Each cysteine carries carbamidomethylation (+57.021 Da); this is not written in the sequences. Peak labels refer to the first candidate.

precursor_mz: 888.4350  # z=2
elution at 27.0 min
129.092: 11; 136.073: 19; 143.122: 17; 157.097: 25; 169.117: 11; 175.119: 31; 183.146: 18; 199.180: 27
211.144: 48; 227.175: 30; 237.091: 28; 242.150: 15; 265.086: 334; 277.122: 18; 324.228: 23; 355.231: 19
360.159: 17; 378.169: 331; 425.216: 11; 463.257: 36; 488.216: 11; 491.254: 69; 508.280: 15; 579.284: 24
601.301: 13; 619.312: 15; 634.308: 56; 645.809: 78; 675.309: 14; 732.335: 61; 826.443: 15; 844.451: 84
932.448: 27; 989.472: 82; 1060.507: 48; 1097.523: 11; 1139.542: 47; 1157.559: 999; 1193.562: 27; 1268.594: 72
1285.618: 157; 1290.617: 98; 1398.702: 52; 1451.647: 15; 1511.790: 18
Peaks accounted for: 175.119 = y(1) +R, 425.216 = y(3) +SY, 675.309 = y(5) +SY, 732.335 = y(6) +G, 932.448 = y(8) +SL, 989.472 = y(9) +G, 1060.507 = y(10) +A, 1157.559 = y(11) +P, 579.284 = y(11)²⁺, 1285.618 = y(12) +Q, 1398.702 = y(13) +L, 1511.790 = y(14) +L, 265.086 = b(2) +TM[Dioxidation], 378.169 = b(3) +L, 491.254 = b(4) +L, 619.312 = b(5) +Q, 1139.542 = y(11)-H2O, 1268.594 = y(12)-NH3, 634.308 = y(12)-H2O²⁺, 360.159 = b(3)-H2O, 601.301 = b(5)-H2O, 237.091 = a(2), 463.257 = a(4), 199.180 = internal LL-CO, 227.175 = internal LL, 242.150 = internal LQ, 277.122 = internal M[Dioxidation]L
Possible identities:
#1 TM[Dioxidation]LLQPAGSLGSYSYR	90%
Modifications: dioxidation on M2; Formula: C77H122N20O26S; Matched intensity: 83%; Backbone bonds with an ion: 11 of 15; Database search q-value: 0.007; Protein match: Prostaglandin-H2 D-isomerase (PTGDS, P41222); Residues: 93-108; Organism: Homo sapiens; Observed mass: 1774.855 Da; Order not fixed by the main ion series: T1-M2, S9-L10, S12-Y13, S14-Y15

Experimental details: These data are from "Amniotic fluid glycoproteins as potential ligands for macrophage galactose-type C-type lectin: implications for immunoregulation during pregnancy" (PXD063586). organism=Homo sapiens. Sample details: material: amniotic fluid. Protein cleavage by trypsin. Note that the instrument was Orbitrap Exploris 480.